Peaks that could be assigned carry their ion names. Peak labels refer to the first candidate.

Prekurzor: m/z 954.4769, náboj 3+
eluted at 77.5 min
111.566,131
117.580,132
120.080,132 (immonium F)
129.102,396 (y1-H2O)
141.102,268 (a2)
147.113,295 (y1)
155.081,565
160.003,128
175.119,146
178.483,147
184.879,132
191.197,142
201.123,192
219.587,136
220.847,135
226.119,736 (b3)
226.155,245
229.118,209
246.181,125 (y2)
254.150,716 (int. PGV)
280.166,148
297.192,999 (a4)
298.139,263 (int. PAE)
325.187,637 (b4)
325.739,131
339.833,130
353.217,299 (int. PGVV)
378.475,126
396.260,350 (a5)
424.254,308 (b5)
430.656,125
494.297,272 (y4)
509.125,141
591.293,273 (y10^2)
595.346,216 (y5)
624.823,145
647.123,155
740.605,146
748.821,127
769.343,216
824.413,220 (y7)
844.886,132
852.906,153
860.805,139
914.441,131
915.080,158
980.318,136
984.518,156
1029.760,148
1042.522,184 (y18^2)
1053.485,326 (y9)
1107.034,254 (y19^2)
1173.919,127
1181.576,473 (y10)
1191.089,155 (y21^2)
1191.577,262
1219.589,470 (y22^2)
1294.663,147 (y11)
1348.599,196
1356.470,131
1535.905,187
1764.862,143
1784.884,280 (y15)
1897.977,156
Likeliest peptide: APGVVGPAEADIDFDIIKNDNDTFTVK
Confidence: 99%
Other possibilities: nothing close
Modified residues: none
Molecular formula: C127H197N31O44
Monoisotopic mass: 2860.4131 Da
Cleavages seen: 15 of 26
Source protein: Filamin-C (FLNC, Q14315)
Location: 806-832

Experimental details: The sample was prepared from Homo sapiens. Sample details: clinical group: histologically normal; time: adult; material: colon; extract: basic reversed-phase peptide fractionation; method: basic reversed-phase fractionation, LTQ Orbitrap Elite; fraction: 10. Precursors were fragmented using HCD.